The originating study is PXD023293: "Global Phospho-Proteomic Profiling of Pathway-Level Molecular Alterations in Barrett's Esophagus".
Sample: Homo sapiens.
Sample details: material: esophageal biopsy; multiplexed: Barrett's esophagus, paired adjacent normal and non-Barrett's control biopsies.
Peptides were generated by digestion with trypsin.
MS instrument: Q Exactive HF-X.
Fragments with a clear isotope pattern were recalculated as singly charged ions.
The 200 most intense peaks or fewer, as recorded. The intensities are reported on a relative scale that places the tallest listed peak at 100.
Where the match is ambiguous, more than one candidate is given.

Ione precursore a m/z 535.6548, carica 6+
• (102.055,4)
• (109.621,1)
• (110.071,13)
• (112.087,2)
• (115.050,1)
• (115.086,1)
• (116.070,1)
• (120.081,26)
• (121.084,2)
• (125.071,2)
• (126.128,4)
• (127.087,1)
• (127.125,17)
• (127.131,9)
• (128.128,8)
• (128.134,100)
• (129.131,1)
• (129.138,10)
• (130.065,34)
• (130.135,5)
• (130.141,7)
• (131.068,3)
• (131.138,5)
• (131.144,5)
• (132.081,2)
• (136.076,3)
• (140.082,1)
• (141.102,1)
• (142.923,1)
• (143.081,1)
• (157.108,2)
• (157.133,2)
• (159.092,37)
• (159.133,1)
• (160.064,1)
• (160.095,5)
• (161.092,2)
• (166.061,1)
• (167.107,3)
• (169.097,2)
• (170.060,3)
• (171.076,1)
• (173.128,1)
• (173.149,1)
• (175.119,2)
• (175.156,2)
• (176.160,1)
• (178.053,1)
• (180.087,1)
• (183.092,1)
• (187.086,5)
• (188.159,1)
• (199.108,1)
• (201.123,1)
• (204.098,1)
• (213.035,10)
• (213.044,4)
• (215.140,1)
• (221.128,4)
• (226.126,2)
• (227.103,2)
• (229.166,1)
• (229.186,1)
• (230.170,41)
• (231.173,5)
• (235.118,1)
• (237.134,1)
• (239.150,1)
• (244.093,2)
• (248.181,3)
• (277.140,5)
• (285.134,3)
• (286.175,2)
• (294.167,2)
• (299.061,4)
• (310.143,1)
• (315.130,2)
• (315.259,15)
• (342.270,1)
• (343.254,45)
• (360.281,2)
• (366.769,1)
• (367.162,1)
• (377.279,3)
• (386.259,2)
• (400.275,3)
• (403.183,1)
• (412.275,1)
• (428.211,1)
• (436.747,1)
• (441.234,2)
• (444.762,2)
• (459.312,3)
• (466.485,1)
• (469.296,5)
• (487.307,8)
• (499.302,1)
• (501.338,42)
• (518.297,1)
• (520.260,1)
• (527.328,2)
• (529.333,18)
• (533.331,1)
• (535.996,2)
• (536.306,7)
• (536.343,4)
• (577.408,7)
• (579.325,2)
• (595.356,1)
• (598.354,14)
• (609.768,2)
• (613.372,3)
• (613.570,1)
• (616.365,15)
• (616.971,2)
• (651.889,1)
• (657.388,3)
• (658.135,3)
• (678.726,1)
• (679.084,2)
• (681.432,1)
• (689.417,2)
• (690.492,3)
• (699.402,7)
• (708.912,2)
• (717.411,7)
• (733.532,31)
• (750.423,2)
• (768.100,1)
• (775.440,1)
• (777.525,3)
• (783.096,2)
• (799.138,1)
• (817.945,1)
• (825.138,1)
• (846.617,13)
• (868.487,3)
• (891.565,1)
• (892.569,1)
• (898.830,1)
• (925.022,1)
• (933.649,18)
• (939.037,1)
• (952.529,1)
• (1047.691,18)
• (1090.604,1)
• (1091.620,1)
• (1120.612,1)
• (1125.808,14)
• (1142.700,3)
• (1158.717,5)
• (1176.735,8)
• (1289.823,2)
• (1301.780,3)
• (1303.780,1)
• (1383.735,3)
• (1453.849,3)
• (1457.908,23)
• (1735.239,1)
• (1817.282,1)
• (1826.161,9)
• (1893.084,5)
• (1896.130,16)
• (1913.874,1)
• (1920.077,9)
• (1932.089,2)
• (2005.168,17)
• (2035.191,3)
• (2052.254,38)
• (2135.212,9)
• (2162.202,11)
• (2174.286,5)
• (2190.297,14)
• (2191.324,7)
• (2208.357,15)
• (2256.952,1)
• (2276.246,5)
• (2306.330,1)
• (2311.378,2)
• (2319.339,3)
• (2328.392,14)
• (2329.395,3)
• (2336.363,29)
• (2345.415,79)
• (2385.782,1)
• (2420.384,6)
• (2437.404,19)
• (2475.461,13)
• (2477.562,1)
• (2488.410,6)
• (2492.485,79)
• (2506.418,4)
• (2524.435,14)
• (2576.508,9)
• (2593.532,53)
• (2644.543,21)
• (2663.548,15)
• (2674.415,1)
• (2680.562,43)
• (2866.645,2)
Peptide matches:
1) [+229.1629]-LWSTFHRPELVRPALENSLK[+229.1629]K[+229.1629], probability 0.99
Modified residues: a TMT 6/10/11-plex tag on the N-terminus, a TMT 6/10/11-plex tag on K20 and a TMT 6/10/11-plex tag on K21; Error: -0.1 ppm; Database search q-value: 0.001; From protein: Aldo-keto reductase family 1 member C3 (AKR1C3, P42330); Protein's organism: Homo sapiens; Precursor neutral mass: 3207.885 Da; Order not fixed by the main ion series: P8-E9, L10-R12
Identified fragments:
102.055 → immonium E
110.071 → immonium H
112.087 → immonium R-NH3
120.081 → immonium F
121.084 → immonium F iso1
126.128 → reporter
127.125 → reporter
127.131 → reporter
128.128 → reporter
128.134 → reporter
129.131 → reporter
129.138 → reporter
130.135 → reporter
130.141 → reporter
131.138 → reporter
131.144 → reporter
141.102 → internal PA-CO
159.092 → immonium W
160.095 → immonium W iso1
169.097 → internal PA
173.128 → internal SL-CO
199.108 → internal PE-CO
201.123 → internal SL
227.103 → internal PE
230.170 → tag ion
231.173 → tag ion iso1
244.093 → internal EN
285.134 → internal FH
294.167 → internal HR
315.259 → a1
343.254 → b1
428.211 → internal ALEN
441.234 → internal FHR
501.338 → a2
520.260 → internal HRPE
529.333 → b2
579.325 → b7^2
595.356 → internal PELVR
598.354 → b3-H2O
616.365 → b3
689.417 → a4
699.402 → b4-H2O
717.411 → b4
733.532 → y2
846.617 → y3
925.022 → b13^2
933.649 → y4
1047.691 → y5
1158.717 → y6-H2O
1176.735 → y6
1289.823 → y7
1383.735 → b9
1457.908 → y9
1826.161 → y12
1920.077 → b14
2052.254 → y14
2162.202 → b16
2208.357 → y15
2276.246 → b17
2328.392 → y16-NH3
2329.395 → y16-NH3 iso1
2345.415 → y16
2475.461 → y17-NH3
2492.485 → y17
2576.508 → y18-NH3
2593.532 → y18
2663.548 → y19-NH3
2680.562 → y19
2866.645 → y20